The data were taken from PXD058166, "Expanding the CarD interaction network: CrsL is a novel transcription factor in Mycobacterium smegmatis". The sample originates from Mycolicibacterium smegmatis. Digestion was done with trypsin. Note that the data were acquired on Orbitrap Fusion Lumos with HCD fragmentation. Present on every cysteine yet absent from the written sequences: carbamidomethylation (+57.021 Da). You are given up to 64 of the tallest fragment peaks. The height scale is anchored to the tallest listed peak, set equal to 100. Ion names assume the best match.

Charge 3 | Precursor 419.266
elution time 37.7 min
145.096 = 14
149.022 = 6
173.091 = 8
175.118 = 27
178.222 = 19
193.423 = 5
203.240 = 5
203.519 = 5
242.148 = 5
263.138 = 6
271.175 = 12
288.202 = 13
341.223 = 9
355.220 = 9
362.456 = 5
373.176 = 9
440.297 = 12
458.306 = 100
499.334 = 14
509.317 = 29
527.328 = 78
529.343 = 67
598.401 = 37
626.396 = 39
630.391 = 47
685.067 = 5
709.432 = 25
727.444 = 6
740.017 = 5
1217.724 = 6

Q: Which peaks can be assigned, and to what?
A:
175.118: y1 +R
288.202: y2 +I
458.306: y4 +GL
529.343: y5 +A
630.391: y6 +T
440.297: b4
527.328: b5 +S
626.396: b6 +V
727.444: b7 +T
271.175: y2-NH3
509.317: b5-H2O
709.432: b7-H2O
355.220: b7-H2O++
499.334: a5
598.401: a6
145.096: int(TA-CO)
173.091: int(TA)
242.148: int(AGL)

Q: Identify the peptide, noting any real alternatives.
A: RLLGSVTAGLIR (high)

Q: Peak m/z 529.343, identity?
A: Ion y5 is the peak at m/z 529.343: the last 5 residues (AGLIR), charge 1+.

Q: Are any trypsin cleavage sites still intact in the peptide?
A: 1, C-terminal to R1.

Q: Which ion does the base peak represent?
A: That peak, m/z 458.306, is y4: the last 4 residues (GLIR), charge 1+.